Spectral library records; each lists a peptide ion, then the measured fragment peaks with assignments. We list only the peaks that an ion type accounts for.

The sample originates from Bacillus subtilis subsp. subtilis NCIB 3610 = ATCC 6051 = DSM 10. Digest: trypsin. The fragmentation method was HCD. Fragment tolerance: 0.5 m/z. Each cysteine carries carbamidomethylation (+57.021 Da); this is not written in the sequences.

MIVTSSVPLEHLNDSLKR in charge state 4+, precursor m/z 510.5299
217.19 439 a2
245.17 146 b2
441.57 245 y11(3+)
503.24 76 y4
661.66 999 y11(2+)
732.29 67 y6
798.28 240 y14(2+)
845.37 57 y7
982.46 55 y8
How sure: 99%

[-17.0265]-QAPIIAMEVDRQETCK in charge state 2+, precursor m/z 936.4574
262.13 101 b3-H2O
280.14 748 b3
307.13 203 y2
393.18 999 b4
394.06 111 b4 isotope
408.19 264 y3
478.21 230 a5
506.14 451 b5
507.02 152 b5 isotope
518.35 132 y8(2+)
577.35 467 b6
648.25 203 y5-NH3 or y10(2+)
740.30 168 y12(2+)
821.37 205 y6
845.49 206 y14(2+)
1146.47 94 y9-H2O
How sure: 99%